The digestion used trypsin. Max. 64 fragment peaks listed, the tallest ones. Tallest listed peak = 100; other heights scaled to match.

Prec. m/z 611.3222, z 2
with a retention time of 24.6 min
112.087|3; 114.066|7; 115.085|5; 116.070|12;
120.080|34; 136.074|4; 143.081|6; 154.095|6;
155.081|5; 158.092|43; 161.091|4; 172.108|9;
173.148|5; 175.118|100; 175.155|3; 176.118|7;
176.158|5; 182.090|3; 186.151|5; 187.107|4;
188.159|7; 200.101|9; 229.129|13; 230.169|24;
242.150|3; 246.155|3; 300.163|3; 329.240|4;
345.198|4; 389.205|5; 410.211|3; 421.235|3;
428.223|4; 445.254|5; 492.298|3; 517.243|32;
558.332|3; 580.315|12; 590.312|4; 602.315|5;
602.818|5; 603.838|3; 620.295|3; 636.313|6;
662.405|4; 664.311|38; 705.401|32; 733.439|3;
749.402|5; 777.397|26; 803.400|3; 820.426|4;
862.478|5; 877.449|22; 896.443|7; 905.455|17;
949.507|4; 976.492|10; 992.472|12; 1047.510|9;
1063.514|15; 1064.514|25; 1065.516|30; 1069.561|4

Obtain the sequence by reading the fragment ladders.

The precursor ion (m/z 611.3222, charge 2+) has a neutral mass of 1220.630 Da.

y ions read from the C-terminal end; the starting point is water plus a proton (19.018):
y1 175.118: +156.100 = R
y2 246.155: +71.037 = A
y4 445.254: +199.099 = a gap that fits A + Q (order open)
y5 558.332: +113.078 = L/I
y6 705.401: +147.069 = F
y7 820.426: +115.025 = D
y8 877.449: +57.023 = G
Delta (MH+ - last y): 344.19 = D with the terminal +229.16

b fragments, read from the N-terminus, starting with one proton (1.007):
b1 345.198: +344.191 = D with the terminal +229.16
b3 517.243: +172.045 = a gap that fits D + G (order open)
b4 664.311: +147.068 = F
b5 777.397: +113.086 = L/I
b6 905.455: +128.058 = Q
b7 976.492: +71.037 = A
Gap between the last b ion and the whole peptide (MH+, less water): 227.13 = a gap that fits A + R, or L/I + N, or Q + V (order open)

The matched peptide is [+229.1629]-DGDFIQAAR, calculated mass 1220.635 Da. The mass differences alone cannot distinguish L from I.

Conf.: firm
Ion assignments:
- 112.09: R-NH3 immonium
- 115.09: int(AA-CO)
- 120.08: F immonium
- 143.08: int(AA)
- 158.09: y1-NH3
- 172.11: int(QA-CO)
- 175.12: y1
- 200.10: int(QA)
- 229.13: y2-NH3
- 230.17: cleaved tag
- 242.15: int(IQ)
- 246.16: y2
- 300.16: y3-NH3
- 345.20: b1
- 428.22: y4-NH3
- 445.25: y4
- 517.24: b3
- 558.33: y5
- 602.32: parent-H2O 2+
- 602.82: parent-NH3 2+
- 636.31: a4
- 664.31: b4
- 705.40: y6
- 749.40: a5
- 777.40: b5
- 803.40: y7-NH3
- 820.43: y7
- 877.45: y8
- 905.46: b6
- 976.49: b7